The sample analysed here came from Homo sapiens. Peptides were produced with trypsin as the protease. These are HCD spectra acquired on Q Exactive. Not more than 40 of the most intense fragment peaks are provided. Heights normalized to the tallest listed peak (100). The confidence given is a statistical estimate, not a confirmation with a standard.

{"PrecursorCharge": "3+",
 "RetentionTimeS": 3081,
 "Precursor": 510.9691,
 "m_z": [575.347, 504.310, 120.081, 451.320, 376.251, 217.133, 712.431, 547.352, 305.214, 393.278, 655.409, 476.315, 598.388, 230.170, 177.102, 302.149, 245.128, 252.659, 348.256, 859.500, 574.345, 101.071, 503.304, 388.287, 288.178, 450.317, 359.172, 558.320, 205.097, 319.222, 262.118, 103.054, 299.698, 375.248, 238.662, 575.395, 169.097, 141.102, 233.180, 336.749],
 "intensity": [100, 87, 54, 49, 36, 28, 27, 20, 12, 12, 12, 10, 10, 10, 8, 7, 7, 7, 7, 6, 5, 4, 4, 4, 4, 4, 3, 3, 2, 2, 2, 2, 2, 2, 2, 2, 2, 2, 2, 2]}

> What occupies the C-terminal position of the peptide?
Lysine, symbol K.

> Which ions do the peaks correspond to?
* 451.32 = y1 +K[+304.2071]
* 598.39 = y2 +F
* 299.70 = y2²⁺
* 655.41 = y3 +G
* 712.43 = y4 +G
* 859.50 = y5 +F
* 376.25 = b1 +[+304.2071]-A
* 504.31 = b2 +Q
* 575.35 = b3 +A
* 558.32 = b3-NH3
* 348.26 = a1
* 476.32 = a2
* 547.35 = a3
* 141.10 = int(AP-CO)
* 169.10 = int(AP)
* 177.10 = int(FG-CO)
* 205.10 = int(FG)
* 217.13 = int(PF-CO)
* 245.13 = int(PF)
* 262.12 = int(FGG)
* 302.15 = int(PFG)
* 359.17 = int(PFGG)
* 101.07 = Imm-Q
* 120.08 = Imm-F
* 305.21 = whole tag

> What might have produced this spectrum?
[+304.2071]-AQAPFGGFK[+304.2071]
Confidence: very strong, 99%

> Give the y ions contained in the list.
y1, y2, y3, y4 and y5.

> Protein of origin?
Retinaldehyde dehydrogenase 3 (ALDH1A3, P47895), residues 473 to 481.

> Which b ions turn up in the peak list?
b1, b2 and b3.